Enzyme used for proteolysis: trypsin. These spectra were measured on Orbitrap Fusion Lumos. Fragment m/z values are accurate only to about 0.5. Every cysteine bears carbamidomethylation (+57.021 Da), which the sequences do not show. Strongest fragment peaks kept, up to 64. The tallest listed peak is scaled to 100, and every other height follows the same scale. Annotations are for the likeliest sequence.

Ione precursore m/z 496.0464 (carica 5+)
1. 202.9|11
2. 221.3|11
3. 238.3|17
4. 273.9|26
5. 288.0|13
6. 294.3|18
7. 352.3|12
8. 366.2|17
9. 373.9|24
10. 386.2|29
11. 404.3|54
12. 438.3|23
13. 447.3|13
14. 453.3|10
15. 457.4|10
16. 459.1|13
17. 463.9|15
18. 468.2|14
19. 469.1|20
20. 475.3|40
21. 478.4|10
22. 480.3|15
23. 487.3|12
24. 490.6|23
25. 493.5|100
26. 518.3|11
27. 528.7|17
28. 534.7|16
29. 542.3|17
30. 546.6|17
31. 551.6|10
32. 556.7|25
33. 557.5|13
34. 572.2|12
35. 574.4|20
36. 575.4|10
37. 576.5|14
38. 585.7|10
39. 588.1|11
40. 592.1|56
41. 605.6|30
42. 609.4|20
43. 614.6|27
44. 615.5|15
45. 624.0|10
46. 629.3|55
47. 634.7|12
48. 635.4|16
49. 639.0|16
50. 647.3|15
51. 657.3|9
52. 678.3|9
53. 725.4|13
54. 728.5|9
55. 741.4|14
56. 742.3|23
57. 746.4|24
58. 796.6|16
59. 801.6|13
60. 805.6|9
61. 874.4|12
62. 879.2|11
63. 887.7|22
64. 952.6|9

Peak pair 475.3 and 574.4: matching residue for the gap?
The separation is 99.1, consistent with valine (V) at residue mass 99.1.

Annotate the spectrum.
202.9 is b3++, 238.3 is b4++, 288.0 is b5++, 294.3 is y2, 352.3 is b6++, 373.9 is y6++, 386.2 is b3-H2O, 404.3 is b3, 447.3 is a4, 475.3 is b4, 480.3 is y4, 518.3 is b9++, 574.4 is b5, 592.1 is y15+++, 609.4 is y5, 728.5 is y6-H2O or b19+++, 746.4 is y6, 801.6 is y13++, 874.4 is y7, 887.7 is y15++

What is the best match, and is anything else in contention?
HEHAVEGDCNVKLLKHEGEFK
Probability: 99%

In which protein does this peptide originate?
Alpha-2-HS-glycoprotein (AHSG, A0A6J0V3W9), residues 107 to 127.

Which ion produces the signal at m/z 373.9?
The ion observed at m/z 373.9 is y6++. It represents the last 6 residues (HEGEFK), charge 2+.

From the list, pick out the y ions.
y2, y4, y5, y6, y7, y13 and y15.

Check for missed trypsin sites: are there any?
2 altogether: after K12 and K15.